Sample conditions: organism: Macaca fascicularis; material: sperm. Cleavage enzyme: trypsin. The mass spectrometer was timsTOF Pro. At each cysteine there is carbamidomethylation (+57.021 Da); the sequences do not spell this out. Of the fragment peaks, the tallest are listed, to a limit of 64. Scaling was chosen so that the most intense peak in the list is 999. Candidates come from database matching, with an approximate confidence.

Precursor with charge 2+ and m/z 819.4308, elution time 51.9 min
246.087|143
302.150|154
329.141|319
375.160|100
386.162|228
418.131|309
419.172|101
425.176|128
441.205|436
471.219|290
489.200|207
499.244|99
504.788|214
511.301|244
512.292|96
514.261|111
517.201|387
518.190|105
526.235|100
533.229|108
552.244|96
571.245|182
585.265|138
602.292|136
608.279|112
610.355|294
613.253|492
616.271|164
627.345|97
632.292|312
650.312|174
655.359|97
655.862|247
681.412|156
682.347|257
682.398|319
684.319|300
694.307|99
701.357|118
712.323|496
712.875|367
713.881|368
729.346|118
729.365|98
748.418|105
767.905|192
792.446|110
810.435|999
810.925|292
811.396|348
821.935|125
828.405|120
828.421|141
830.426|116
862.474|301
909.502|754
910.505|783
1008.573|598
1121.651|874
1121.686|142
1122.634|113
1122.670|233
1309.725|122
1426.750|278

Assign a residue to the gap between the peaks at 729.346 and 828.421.
It works out to 99.075, which fits valine (V) (residue mass 99.068).

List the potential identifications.
NVDGMLVVEAVHNLK
P(correct): 0.99

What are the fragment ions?
302.150 int GML; 329.141 b3; 386.162 b4; 504.788 y9 2+; 511.301 y4; 517.201 b5; 610.355 y5; 613.253 b6-NH3; 655.359 y12 2+; 701.357 a7; 712.323 b7-NH3; 712.875 y13 2+; 729.346 b7; 810.435 y7; 810.925 precursor-NH3 2+; 811.396 b8-NH3; 828.421 b8; 909.502 y8; 910.505 y8 isotope; 1008.573 y9; 1121.651 y10; 1309.725 y12